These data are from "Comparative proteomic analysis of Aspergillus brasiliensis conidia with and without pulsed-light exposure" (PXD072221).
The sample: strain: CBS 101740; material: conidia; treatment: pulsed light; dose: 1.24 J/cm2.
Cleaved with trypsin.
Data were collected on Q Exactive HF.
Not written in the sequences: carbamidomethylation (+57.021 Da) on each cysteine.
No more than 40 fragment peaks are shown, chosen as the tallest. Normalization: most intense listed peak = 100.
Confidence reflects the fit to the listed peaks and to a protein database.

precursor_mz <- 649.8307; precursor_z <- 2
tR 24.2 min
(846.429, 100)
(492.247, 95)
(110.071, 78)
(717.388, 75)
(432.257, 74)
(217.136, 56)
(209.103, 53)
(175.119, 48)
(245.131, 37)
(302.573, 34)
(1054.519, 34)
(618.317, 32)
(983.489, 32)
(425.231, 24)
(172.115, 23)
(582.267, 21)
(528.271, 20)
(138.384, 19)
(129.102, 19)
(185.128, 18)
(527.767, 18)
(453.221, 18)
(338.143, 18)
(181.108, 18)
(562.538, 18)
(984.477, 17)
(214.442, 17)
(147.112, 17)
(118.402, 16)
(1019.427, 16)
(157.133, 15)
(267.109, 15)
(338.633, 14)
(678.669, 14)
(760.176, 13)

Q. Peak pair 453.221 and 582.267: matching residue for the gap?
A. The difference is 129.046, which corresponds to glutamate (E), residue mass 129.043.

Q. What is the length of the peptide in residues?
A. It has 12 residues.

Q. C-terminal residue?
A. R = arginine.

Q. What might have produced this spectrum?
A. MLAHEVADSGLR
Match probability: 99%

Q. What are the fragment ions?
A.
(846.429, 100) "y8"
(492.247, 95) "y9 2+"
(110.071, 78) "imm. H"
(717.388, 75) "y7"
(432.257, 74) "y4"
(217.136, 56) "a2"
(209.103, 53) "internal AH"
(175.119, 48) "y1"
(245.131, 37) "b2"
(302.573, 34) "?"
(1054.519, 34) "y10"
(618.317, 32) "y6"
(983.489, 32) "y9"
(425.231, 24) "a4"
(172.115, 23) "?"
(582.267, 21) "b5"
(528.271, 20) "y10 2+ isotope"
(138.384, 19) "?"
(129.102, 19) "?"
(185.128, 18) "internal LA"
(527.767, 18) "y10 2+"
(453.221, 18) "b4"
(338.143, 18) "internal AHE"
(181.108, 18) "internal AH-CO"
(562.538, 18) "?"
(984.477, 17) "?"
(214.442, 17) "?"
(147.112, 17) "?"
(118.402, 16) "?"
(1019.427, 16) "?"
(157.133, 15) "internal LA-CO"
(267.109, 15) "internal HE"
(338.633, 14) "?"
(678.669, 14) "?"
(760.176, 13) "?"

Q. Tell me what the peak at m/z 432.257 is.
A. The peak at m/z 432.257 is the ion y4, which here means the last 4 residues (SGLR), charge 1+.

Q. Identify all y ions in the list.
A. y1, y4, y6, y7, y8, y9 and y10.

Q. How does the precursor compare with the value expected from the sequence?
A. Since the calculated m/z is 649.8297, the error works out to +1.5 ppm.